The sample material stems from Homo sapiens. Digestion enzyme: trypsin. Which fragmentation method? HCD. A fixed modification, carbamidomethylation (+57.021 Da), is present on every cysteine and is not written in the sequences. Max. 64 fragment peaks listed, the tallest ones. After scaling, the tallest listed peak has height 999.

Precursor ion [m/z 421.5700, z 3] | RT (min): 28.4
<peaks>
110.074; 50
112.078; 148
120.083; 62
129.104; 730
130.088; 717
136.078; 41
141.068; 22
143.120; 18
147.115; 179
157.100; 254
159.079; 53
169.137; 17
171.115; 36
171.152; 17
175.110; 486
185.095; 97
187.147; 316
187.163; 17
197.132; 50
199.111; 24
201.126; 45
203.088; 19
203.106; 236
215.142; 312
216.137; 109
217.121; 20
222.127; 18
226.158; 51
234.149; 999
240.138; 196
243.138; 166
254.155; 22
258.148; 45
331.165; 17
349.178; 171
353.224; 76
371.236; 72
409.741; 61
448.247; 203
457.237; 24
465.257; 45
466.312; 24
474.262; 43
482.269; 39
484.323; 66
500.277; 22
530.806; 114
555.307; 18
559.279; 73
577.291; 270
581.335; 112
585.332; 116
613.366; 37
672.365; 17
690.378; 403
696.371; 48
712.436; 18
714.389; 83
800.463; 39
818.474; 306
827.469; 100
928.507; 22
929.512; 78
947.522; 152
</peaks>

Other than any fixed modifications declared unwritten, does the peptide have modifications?
Nope.

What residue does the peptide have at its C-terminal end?
Lysine, written K.

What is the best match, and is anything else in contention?
TTLEKLEVDSK
Assignment confidence: 0.99
Could also be: none

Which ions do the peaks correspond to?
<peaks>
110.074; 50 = ?
112.078; 148 = ?
120.083; 62 = ?
129.104; 730 = y1-H2O+
130.088; 717 = y1-NH3+
136.078; 41 = ?
141.068; 22 = ?
143.120; 18 = ?
147.115; 179 = y1+
157.100; 254 = ?
159.079; 53 = ?
169.137; 17 = ?
171.115; 36 = ?
171.152; 17 = ?
175.110; 486 = a2+
185.095; 97 = b2-H2O+
187.147; 316 = internal TL-CO
187.163; 17 = ?
197.132; 50 = internal TL-H2O
199.111; 24 = ?
201.126; 45 = ?
203.088; 19 = ?
203.106; 236 = b2+
215.142; 312 = internal TL
216.137; 109 = y2-H2O+
217.121; 20 = y2-NH3+
222.127; 18 = ?
226.158; 51 = ?
234.149; 999 = y2+
240.138; 196 = internal EK-H2O
243.138; 166 = internal LE
254.155; 22 = ?
258.148; 45 = internal EK
331.165; 17 = y3-H2O+
349.178; 171 = y3+
353.224; 76 = internal LEK-H2O
371.236; 72 = internal LEK
409.741; 61 = y7++
448.247; 203 = y4+
457.237; 24 = internal LEVD
465.257; 45 = y8-H2O++
466.312; 24 = ?
474.262; 43 = y8++
482.269; 39 = ?
484.323; 66 = internal LEKL
500.277; 22 = internal EKLE
530.806; 114 = y9++
555.307; 18 = ?
559.279; 73 = y5-H2O+
577.291; 270 = y5+
581.335; 112 = y10++
585.332; 116 = ?
613.366; 37 = ?
672.365; 17 = y6-H2O+
690.378; 403 = y6+
696.371; 48 = ?
712.436; 18 = ?
714.389; 83 = ?
800.463; 39 = y7-H2O+
818.474; 306 = y7+
827.469; 100 = ?
928.507; 22 = ?
929.512; 78 = y8-H2O+
947.522; 152 = y8+
</peaks>